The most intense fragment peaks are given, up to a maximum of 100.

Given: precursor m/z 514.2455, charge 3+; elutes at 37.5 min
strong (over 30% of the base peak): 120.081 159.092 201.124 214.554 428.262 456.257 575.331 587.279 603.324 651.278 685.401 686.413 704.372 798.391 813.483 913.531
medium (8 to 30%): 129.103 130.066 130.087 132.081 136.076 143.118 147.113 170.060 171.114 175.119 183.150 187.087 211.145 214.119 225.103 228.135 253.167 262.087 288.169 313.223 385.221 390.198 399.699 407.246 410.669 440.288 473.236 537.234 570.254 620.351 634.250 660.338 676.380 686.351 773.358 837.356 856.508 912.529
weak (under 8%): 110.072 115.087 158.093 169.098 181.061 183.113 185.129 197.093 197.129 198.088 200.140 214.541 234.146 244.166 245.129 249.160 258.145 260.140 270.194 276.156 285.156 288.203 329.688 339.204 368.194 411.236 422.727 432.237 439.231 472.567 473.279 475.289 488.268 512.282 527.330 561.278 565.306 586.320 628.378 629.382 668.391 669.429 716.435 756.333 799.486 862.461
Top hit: LRDAFTWNM(ox)NEK - 99%
Modifications: oxidation on M9; Calculated monoisotopic mass: 1539.7140 Da; Share of listed intensity explained: 46%; Bond coverage: 10 of 11; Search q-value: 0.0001; Stretches of unproven order: L1-R2
Fragment assignments: Imm-F (120.081), y1-H2O+ (129.103), y1-NH3+ (130.087), y1+ (147.113), Imm-W (159.092), y3-NH3++ (187.087), b2-NH3+ (253.167), y2-H2O+ (258.145), b2+ (270.194), y2+ (276.156), b3-NH3+ (368.194), b3+ (385.221), y3+ (390.198), y6-NH3++ (410.669), a4+ (428.262), b4-NH3+ (439.231), b4+ (456.257), y4-CH4SO+ (473.236), y4+ (537.234), a5+ (575.331), y5-CH4SO+ (587.279), b5+ (603.324), y5-NH3+ (634.250), y5+ (651.278), a6+ (676.380), b6+ (704.372), y6-CH4SO+ (773.358), y6+ (837.356)

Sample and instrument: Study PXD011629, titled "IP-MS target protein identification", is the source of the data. Antibody cross-linked to CNBr-activated Sepharose 4B, pull-down from membrane or nuclear extracts; target band excised from Coomassie-stained SDS-PAGE, in-gel digested; LC-MS/MS on Q Exactive or LTQ Orbitrap Velos. Protease for the digest: trypsin. Fragmentation: HCD.